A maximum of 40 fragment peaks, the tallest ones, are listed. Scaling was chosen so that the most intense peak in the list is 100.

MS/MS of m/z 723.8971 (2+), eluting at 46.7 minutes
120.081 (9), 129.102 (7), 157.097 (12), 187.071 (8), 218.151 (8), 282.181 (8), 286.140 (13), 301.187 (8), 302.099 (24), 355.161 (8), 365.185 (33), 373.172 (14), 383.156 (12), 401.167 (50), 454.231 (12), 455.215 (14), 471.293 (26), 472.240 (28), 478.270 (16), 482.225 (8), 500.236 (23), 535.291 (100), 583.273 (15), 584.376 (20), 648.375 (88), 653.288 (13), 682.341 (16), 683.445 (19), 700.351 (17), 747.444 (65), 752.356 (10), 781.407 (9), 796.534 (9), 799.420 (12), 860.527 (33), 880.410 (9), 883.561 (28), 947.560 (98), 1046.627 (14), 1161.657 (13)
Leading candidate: VGEDVSLVLGIM(ox)AK, secure
Elemental formula: C63H111N15O21S
Calculated mass: 1445.7800 Da
Source protein: NLR family member X1 (NLRX1, Q86UT6)
Location: 529-542
Protein's organism: Homo sapiens
Neutral mass: 1445.780 Da
Stretches of unproven order: V1-G2, A13-K14
Fragment annotation: 218.15 -> y2 +AK, 365.19 -> y3 +M(ox), 478.27 -> y4 +I, 535.29 -> y5 +G, 648.38 -> y6 +L, 747.44 -> y7 +V, 860.53 -> y8 +L, 947.56 -> y9 +S, 1046.63 -> y10 +V, 1161.66 -> y11 +D, 157.10 -> b2 +VG, 286.14 -> b3 +E, 401.17 -> b4 +D, 500.24 -> b5 +V, 700.35 -> b7 +SL, 799.42 -> b8 +V, 301.19 -> y3-CH4SO, 471.29 -> y5-CH4SO, 584.38 -> y6-CH4SO, 683.45 -> y7-CH4SO, 796.53 -> y8-CH4SO, 883.56 -> y9-CH4SO, 383.16 -> b4-H2O, 482.23 -> b5-H2O, 682.34 -> b7-H2O, 781.41 -> b8-H2O, 129.10 -> a2, 373.17 -> a4, 472.24 -> a5, 187.07 -> internal GE, 302.10 -> internal GED

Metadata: Biological source: Homo sapiens. Peptides were produced with trypsin as the protease. Fragment ions were generated by HCD.